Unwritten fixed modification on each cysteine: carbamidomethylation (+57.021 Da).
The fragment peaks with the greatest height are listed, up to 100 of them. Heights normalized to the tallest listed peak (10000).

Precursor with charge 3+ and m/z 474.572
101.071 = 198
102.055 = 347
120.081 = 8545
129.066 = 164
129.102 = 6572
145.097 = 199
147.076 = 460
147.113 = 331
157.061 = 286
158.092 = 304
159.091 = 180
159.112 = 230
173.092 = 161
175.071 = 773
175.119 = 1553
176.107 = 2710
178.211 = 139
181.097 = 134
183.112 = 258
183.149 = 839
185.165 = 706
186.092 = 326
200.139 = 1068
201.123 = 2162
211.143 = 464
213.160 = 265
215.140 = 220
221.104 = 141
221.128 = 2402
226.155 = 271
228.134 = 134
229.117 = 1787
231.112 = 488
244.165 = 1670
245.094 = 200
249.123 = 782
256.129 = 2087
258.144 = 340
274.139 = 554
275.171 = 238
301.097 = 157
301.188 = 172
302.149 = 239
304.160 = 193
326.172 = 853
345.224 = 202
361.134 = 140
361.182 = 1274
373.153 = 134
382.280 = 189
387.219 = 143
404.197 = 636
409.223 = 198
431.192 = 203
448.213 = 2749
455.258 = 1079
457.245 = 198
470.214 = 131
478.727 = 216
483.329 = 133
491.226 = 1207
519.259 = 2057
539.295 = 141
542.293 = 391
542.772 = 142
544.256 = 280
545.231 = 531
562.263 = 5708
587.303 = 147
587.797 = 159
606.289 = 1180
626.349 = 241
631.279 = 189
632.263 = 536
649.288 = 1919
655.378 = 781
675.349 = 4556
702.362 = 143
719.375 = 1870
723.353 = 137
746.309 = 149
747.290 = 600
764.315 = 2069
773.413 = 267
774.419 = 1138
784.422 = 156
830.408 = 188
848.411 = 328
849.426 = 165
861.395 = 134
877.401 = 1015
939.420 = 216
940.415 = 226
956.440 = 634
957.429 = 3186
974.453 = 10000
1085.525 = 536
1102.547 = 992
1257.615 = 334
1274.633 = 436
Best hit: FTAKPLDSNSGER
ID confidence: 99%
Runners-up: none in contention
Formula: C60H96N18O22
Calculated monoisotopic mass: 1420.6947 Da
Intensity explained: 60%
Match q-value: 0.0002
Stretches of unproven order: none
Peak assignments:
immonium E	102.055
immonium F	120.081
internal TA-CO	145.097
y1-NH3	158.092
internal TA	173.092
y1	175.119
y3++	181.097
internal PL-CO	183.149
internal AK	200.139
internal LD-CO	201.123
internal PL	211.143
a2	221.128
internal KP	226.155
internal LD	229.117
b2-H2O	231.112
b2	249.123
internal TAK	301.188
b3-H2O	302.149
y2	304.160
internal PLD	326.172
y3	361.182
y4-NH3	431.192
y4	448.213
y9-H2O++	478.727
y10-H2O++	542.772
y5-NH3	545.231
y5	562.263
y11++	587.303
y6-H2O	631.279
y6-NH3	632.263
y6	649.288
y7-H2O	746.309
y7-NH3	747.290
y7	764.315
b7	773.413
y8	877.401
y9-H2O	956.440
y9-NH3	957.429
y9	974.453
y10-NH3	1085.525
y10	1102.547
y12-NH3	1257.615
y12	1274.633

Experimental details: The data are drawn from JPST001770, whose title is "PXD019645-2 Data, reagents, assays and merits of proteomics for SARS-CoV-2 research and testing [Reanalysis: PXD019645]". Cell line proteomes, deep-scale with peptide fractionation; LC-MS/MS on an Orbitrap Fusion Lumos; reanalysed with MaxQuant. The enzyme used for digestion was trypsin. Instrument for these spectra: Orbitrap Fusion Lumos.